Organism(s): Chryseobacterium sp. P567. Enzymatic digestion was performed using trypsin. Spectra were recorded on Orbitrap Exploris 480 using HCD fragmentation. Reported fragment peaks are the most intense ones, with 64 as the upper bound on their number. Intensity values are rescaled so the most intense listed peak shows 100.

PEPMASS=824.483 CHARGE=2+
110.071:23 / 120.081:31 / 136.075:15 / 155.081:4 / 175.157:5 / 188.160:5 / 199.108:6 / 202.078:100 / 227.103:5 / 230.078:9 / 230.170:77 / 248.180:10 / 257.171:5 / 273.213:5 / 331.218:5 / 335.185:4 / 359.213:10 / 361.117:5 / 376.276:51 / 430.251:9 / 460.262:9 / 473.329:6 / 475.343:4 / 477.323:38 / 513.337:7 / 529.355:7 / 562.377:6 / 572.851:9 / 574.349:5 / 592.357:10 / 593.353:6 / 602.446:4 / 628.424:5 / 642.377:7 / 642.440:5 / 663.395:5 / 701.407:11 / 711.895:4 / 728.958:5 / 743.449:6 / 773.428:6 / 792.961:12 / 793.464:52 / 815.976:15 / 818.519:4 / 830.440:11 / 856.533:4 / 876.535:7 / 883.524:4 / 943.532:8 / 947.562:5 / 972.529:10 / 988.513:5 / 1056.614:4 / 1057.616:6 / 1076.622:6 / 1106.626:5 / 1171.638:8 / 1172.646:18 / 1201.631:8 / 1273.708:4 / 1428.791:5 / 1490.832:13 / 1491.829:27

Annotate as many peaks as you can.
376.276 [y1 +K[+229.1629]] | 477.323 [y2 +T] | 592.357 [y3 +D] | 818.519 [y5 +LI] | 947.562 [y6 +E] | 359.213 [b1 +[+229.1629]-E] | 460.262 [b2 +T] | 701.407 [b4 +LQ] | 830.440 [b5 +E] | 943.532 [b6 +L] | 1056.614 [b7 +I] | 1171.638 [b8 +D] | 1057.616 [y7-18] | 331.218 [a1] | 815.976 [p-17^2+] | 230.170 [cleaved tag]

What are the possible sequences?
[+229.1629]-ETLQELIDTK[+229.1629]
Estimated confidence: firm, 99%
Other contenders: none found

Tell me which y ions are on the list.
y1, y2, y3, y5 and y6.